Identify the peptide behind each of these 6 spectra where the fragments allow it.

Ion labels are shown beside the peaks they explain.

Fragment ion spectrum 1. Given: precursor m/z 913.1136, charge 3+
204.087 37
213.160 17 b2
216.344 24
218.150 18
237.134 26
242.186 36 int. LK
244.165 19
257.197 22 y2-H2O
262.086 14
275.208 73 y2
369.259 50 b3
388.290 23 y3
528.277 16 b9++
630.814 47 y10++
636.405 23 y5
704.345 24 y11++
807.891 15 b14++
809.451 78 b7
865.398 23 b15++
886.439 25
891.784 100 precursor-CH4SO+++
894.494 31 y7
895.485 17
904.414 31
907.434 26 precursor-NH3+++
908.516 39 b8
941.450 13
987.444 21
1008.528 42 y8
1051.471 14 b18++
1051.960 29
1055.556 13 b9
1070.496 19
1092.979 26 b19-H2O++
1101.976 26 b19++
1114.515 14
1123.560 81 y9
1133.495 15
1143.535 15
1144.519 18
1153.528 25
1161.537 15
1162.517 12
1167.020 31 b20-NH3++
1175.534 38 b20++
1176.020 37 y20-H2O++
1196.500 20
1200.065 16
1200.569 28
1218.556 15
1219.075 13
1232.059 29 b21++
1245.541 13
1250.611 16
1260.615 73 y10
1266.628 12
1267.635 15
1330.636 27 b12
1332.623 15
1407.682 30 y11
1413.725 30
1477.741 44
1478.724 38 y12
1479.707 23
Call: LVRPEVDVM[Oxidation]CTAFHDNEETFLKK
Match confidence: almost certain, 99%
Mods: oxidation on M9
Molecular formula: C120H189N31O38S2
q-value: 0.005
Protein: Albumin (ALB, P02768)
Protein's organism: Homo sapiens

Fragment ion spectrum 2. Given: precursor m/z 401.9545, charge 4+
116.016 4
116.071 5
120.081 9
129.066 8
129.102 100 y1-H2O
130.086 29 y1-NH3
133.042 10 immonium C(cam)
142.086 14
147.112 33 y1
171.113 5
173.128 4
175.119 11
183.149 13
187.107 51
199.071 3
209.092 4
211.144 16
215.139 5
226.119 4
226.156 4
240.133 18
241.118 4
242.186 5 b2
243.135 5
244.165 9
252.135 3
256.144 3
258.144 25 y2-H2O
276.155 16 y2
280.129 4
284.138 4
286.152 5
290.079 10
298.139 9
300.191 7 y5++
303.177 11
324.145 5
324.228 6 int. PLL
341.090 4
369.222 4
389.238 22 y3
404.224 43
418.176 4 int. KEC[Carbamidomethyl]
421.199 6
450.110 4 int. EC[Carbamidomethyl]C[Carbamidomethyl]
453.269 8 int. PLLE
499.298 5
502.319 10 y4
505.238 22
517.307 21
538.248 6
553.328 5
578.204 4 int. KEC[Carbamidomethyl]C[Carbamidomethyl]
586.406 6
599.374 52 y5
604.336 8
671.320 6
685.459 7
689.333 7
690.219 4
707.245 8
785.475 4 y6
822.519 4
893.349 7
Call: LKEC[Carbamidomethyl]C[Carbamidomethyl]EK[Carboxymethyl]PLLEK
Match confidence: more likely than not, 75%
Not ruled out: something else - less likely, 25%

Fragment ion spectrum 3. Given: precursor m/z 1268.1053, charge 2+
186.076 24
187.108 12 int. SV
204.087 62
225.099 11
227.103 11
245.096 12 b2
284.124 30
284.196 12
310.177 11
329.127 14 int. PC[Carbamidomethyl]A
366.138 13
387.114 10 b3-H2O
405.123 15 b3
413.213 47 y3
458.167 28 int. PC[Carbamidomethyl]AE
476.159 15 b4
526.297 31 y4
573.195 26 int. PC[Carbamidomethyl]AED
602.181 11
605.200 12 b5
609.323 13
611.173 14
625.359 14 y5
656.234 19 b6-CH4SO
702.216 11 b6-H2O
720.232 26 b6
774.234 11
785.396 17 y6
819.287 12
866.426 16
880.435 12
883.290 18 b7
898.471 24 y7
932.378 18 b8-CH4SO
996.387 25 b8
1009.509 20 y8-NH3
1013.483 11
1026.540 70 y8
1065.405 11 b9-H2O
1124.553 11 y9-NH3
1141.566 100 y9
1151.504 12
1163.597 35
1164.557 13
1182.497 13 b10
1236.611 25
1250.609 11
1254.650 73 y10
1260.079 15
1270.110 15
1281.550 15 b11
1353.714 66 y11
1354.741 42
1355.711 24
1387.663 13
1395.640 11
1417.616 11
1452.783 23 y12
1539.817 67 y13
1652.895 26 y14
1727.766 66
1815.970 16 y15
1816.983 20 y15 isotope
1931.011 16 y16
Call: M[Oxidation]PC[Carbamidomethyl]AEDYLSVVLN[Deamidated]QLC[Carbamidomethyl]VLHEK
Match confidence: highly likely, 90%
Not ruled out: MP[Oxidation]C[Carbamidomethyl]AEDYLSVVLN[Deamidated]QLC[Carbamidomethyl]VLHEK - less likely, 10%
The peaks do not settle the modification site.
Mods: oxidation on M1, carbamidomethylation on C3, deamidation on N13 and carbamidomethylation on C16
Molecular formula: C109H175N27O36S3
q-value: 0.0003
Protein: Albumin (ALB, P02768)
Protein's organism: Homo sapiens

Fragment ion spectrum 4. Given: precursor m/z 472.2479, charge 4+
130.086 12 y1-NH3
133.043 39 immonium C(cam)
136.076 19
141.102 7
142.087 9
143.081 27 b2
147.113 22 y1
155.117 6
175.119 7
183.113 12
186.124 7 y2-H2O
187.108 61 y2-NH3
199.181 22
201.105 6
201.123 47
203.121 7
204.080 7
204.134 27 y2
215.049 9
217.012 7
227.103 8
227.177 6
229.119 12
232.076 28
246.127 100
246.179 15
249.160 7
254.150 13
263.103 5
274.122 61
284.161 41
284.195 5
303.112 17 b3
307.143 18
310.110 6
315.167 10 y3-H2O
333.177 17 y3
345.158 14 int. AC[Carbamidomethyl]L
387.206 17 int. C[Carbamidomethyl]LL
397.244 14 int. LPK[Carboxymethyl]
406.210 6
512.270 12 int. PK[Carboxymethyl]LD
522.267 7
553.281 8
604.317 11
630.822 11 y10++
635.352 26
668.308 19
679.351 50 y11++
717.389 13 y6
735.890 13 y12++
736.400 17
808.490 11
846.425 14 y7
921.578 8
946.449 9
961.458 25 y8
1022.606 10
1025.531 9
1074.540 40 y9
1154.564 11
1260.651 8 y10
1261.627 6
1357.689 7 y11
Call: AAC[Carbamidomethyl]LLPK[Carboxymethyl]LDELRDEGK
Match confidence: more likely than not, 75%
Not ruled out: something else - less likely, 25%

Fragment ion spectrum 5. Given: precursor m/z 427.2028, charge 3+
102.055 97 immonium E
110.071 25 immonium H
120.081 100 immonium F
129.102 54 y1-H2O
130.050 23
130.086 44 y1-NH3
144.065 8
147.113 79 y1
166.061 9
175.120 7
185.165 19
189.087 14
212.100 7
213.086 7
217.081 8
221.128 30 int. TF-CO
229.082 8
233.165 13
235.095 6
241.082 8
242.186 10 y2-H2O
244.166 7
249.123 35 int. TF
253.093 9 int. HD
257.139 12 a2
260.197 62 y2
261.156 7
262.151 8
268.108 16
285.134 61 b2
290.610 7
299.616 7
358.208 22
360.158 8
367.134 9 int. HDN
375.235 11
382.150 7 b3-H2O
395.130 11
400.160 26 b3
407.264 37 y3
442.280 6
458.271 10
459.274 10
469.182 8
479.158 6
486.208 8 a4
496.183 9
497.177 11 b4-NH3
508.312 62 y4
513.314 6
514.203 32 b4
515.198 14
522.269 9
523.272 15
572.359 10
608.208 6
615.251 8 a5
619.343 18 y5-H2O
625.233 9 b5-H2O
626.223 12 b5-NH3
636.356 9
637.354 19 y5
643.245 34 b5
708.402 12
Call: FHDNEETFLK
Match confidence: almost certain, 99%
Mods: none
Molecular formula: C58H82N14O19
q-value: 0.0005
Protein: Albumin (ALB, P02768)
Protein's organism: Homo sapiens
Cleavage: one end was not made by the enzyme

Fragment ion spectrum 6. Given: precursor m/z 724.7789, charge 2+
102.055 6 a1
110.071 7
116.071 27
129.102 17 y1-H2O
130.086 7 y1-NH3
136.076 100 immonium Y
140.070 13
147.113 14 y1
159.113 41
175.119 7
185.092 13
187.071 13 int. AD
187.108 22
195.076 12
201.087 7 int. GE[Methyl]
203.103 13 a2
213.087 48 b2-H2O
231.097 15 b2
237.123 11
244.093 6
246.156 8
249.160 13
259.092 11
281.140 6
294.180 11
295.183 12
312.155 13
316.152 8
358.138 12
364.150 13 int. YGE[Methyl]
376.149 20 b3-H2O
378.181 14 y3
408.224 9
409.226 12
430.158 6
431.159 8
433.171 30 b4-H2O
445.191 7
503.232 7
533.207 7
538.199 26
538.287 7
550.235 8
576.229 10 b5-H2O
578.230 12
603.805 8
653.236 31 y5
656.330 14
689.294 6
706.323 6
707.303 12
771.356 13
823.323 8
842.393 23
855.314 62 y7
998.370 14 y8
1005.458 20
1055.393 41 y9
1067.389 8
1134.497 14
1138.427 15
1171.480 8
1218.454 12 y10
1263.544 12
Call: ETYGE[Methyl]MADC[Carbamidomethyl]C[Carbamidomethyl]AK
Match confidence: highly likely, 90%
Mods: methylation on E5, carbamidomethylation on C9 and carbamidomethylation on C10
Molecular formula: C57H89N15O23S3
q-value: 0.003
Protein: Albumin (ALB, P02768)
Protein's organism: Homo sapiens

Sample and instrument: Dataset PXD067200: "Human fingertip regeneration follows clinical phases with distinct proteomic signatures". Sampled organism(s): Homo sapiens. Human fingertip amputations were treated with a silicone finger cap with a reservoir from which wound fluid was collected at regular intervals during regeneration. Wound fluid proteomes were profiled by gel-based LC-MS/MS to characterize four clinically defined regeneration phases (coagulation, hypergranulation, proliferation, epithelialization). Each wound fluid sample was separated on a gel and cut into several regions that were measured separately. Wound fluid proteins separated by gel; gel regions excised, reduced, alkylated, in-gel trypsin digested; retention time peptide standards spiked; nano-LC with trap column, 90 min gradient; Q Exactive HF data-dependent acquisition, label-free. Sample details: material: wound fluid; clinical group: fingertip amputation wound; treatment: silicone finger cap. Digestion: trypsin. Source instrument: Q Exactive HF.